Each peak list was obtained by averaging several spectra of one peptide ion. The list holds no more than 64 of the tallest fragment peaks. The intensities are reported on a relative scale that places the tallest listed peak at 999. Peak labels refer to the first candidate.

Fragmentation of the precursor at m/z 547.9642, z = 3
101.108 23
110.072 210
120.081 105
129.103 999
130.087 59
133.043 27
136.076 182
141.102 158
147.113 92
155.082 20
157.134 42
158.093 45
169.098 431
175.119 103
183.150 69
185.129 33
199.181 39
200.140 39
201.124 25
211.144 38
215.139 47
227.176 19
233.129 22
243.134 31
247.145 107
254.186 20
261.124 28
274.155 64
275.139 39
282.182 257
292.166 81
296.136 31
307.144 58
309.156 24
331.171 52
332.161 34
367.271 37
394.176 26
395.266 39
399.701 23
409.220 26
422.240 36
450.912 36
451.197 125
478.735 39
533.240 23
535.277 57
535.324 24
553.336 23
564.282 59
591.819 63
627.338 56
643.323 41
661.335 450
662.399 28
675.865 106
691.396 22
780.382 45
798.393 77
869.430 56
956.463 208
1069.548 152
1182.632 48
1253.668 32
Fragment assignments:
y(1) +K: 147.113
y(2) +C(+57.02): 307.144
y(3) +S: 394.176
y(4) +G: 451.197
y(5) +I: 564.282
y(6) +P: 661.335
y(6)(2+): 331.171
y(7) +H: 798.393
y(7)(2+): 399.701
y(8) +A: 869.430
y(9) +S: 956.463
y(9)(2+): 478.735
y(10) +I: 1069.548
y(10)(2+): 535.277
y(11) +I: 1182.632
y(11)(2+): 591.819
y(12) +A: 1253.668
y(12)(2+): 627.338
y(13)(2+) +P: 675.865
y(13)(3+): 450.912
b(2) +KY: 292.166
y(1)-H2O: 129.103
y(1)-NH3: 130.087
y(6)-H2O: 643.323
y(7)-H2O: 780.382
b(2)-H2O: 274.155
b(2)-NH3: 275.139
a(1): 101.108
int(PA-CO): 141.102
int(AI-CO): 157.134
int(PA): 169.098
int(PI-CO): 183.150
int(AI): 185.129
int(II-CO): 199.181
int(IS): 201.124
int(PI): 211.144
int(II): 227.176
int(YP-CO): 233.129
int(YP): 261.124
int(PAI): 282.182
int(SAH): 296.136
int(YPA): 332.161
int(PAII): 395.266
int(ISAH): 409.220
int(PAIISA): 553.336
H immonium: 110.072
C(cam) immonium: 133.043
Y immonium: 136.076
Possible identities:
1. KYPAIISAHPIGSC(+57.02)K, confident, 99%
Modified residues: carbamidomethylation on C14 | Elemental formula: C74H120N20O20S | Calculated monoisotopic mass: 1640.8708 Da | Intensity explained: 87% | Bonds covered: 13 of 14

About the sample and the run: Origin (species): Escherichia coli. Peptide fragmentation: HCD.